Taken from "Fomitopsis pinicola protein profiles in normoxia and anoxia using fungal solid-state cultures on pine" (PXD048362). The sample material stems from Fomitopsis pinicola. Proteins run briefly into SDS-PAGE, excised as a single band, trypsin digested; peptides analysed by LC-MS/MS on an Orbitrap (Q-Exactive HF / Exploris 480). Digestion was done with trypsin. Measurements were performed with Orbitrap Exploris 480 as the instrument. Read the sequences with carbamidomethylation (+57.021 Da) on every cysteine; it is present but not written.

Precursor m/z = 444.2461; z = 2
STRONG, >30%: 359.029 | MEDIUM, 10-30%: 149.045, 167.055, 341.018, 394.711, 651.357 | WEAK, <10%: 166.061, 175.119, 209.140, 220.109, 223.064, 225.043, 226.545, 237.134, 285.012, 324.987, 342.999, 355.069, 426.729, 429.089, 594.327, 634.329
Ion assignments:
175.119 → y1 +R
651.357 → y5
394.711 → y6++ +H
237.134 → b2 +VH
634.329 → y5-NH3
220.109 → b4-H2O++
209.140 → a2
Candidate: VHGYQKR
Reliability: firm
Modifications: none
Formula: C39H62N14O10
Calculated monoisotopic mass: 886.4773 Da
Intensity explained: 16%
Bond coverage: 3 of 6
Order not shown by the fragments: G3-K6